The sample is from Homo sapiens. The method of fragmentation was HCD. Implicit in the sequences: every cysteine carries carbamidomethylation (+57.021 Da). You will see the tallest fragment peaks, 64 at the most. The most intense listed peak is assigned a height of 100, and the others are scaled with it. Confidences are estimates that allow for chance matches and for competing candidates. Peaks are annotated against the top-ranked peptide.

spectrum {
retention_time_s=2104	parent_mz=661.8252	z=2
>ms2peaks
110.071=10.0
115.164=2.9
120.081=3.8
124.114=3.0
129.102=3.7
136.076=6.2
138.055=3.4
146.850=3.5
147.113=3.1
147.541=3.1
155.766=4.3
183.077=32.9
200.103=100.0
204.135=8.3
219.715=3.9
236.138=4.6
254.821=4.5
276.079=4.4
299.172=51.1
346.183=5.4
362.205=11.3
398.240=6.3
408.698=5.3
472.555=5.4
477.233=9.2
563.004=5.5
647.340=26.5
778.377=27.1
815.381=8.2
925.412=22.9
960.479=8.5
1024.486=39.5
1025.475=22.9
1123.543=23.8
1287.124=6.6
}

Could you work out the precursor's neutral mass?
1321.636 Da, calculated as (m/z − 1.00728) × 2.

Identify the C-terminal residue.
Lysine, i.e. K.

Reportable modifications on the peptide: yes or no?
Yes, the peptide carries oxidation on M5.

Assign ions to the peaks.
y1 +K at 147.113, y2 +G at 204.135, y4 +SA at 362.205, y5 +D at 477.233, y7 +GL at 647.340, y8 +M at 778.377, y9 +M(+15.99) at 925.412, y10 +V at 1024.486, y11 +V at 1123.543, b2 +AQ at 200.103, b3 +V at 299.172, b4 +V at 398.240, y1-H2O at 129.102, y10-CH4SO at 960.479, b2-NH3 at 183.077, VVM(+15.99) internal at 346.183

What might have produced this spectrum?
{"AQVVM(+15.99)MGLDSAGK": "firm"}

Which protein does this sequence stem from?
ADP-ribosylation factor-like protein 11 (ARL11, Q969Q4), residues 13 to 25.

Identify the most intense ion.
That peak, m/z 200.103, is b2: the first 2 residues (AQ), charge 1+.

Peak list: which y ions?
y1, y2, y4, y5, y7, y8, y9, y10 and y11.

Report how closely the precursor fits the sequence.
The computed m/z is 661.8258; the error is therefore -0.9 ppm.